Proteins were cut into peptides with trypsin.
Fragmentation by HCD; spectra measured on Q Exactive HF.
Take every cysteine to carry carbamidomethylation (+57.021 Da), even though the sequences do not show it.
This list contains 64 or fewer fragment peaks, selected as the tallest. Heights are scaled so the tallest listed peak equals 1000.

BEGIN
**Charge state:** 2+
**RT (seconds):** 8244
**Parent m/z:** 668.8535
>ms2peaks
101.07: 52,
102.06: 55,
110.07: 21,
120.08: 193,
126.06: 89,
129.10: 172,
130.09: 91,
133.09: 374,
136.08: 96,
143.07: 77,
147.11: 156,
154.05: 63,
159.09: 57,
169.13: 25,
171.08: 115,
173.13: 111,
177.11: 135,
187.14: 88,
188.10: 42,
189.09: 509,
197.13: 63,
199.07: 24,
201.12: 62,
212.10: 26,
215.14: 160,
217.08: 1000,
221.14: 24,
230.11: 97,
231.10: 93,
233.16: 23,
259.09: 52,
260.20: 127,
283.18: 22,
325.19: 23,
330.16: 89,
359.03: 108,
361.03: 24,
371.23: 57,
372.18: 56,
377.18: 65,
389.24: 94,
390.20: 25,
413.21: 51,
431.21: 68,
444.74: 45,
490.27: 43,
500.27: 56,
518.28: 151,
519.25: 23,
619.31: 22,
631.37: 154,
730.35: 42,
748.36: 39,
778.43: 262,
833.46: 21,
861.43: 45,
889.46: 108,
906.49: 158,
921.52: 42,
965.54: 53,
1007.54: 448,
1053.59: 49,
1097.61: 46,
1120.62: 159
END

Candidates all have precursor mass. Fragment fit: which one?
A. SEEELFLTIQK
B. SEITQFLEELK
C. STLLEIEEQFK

The answer is SEITQFLEELK, option B. Matched b and y ions stand at 3 for A, 12 for B and 2 for C.

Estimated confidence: high
Marked peaks:
Imm-Q 101.07
Imm-E 102.06
Imm-F 120.08
y1-H2O 129.10
y1-NH3 130.09
y1 147.11
internal IT-CO 187.14
a2 189.09
internal IT-H2O 197.13
b2-H2O 199.07
internal TQ-H2O 212.10
internal IT 215.14
b2 217.08
internal TQ 230.11
internal EE-CO 231.10
internal EE 259.09
y2 260.20
b3 330.16
y3-H2O 371.23
internal LEE 372.18
internal TQF 377.18
y3 389.24
internal FLE 390.20
b4-H2O 413.21
b4 431.21
y7-H2O 2+ 444.74
y4-H2O 500.27
y4 518.28
internal FLEE 519.25
y5 631.37
y6 778.43
y7-NH3 889.46
y7 906.49
y8 1007.54
y9 1120.62